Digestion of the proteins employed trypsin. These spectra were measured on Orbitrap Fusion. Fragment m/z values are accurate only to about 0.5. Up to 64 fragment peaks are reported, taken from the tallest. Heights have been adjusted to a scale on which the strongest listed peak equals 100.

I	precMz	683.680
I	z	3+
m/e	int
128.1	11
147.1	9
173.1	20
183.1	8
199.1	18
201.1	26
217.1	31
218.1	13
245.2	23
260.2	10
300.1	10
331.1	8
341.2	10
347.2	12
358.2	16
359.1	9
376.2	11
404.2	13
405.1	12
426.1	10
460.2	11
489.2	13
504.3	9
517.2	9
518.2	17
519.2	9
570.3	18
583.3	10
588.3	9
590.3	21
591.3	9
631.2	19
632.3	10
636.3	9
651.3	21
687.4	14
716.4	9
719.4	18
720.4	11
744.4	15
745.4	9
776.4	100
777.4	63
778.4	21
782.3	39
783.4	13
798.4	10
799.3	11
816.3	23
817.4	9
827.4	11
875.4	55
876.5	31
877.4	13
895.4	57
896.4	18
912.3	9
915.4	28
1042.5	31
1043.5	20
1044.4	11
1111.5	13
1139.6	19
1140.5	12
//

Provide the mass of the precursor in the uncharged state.
2048.018 Da, obtained as 3 × (m/z − 1.00728).

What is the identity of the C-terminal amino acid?
That is lysine (K).

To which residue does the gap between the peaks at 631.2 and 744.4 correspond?
Difference 113.2, in line with leucine or isoleucine (L/I) (residue mass 113.1).

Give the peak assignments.
147.1 -> y_1, 199.1 -> a_2, 260.2 -> y_2, 588.3 -> b_10^2, 590.3 -> y_5, 591.3 -> y_5 M+1, 631.2 -> b_5, 632.3 -> b_5 M+1, 716.4 -> a_6, 719.4 -> y_6, 720.4 -> y_6 M+1, 744.4 -> b_6, 745.4 -> b_6 M+1, 776.4 -> y_7, 777.4 -> y_7 M+1, 827.4 -> b_7-H2O, 875.4 -> y_8, 876.5 -> y_8 M+1, 895.4 -> b_16^2

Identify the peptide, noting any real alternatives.
LLDC[Carbamidomethyl]EITESIVGEGC[Carbamidomethyl]ILK - very strong

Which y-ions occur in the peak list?
y1, y2, y5, y6, y7 and y8.

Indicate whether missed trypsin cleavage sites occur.
None present.

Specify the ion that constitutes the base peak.
The signal at m/z 776.4 is annotated y_7: the last 7 residues (GEGCILK), charge 1+.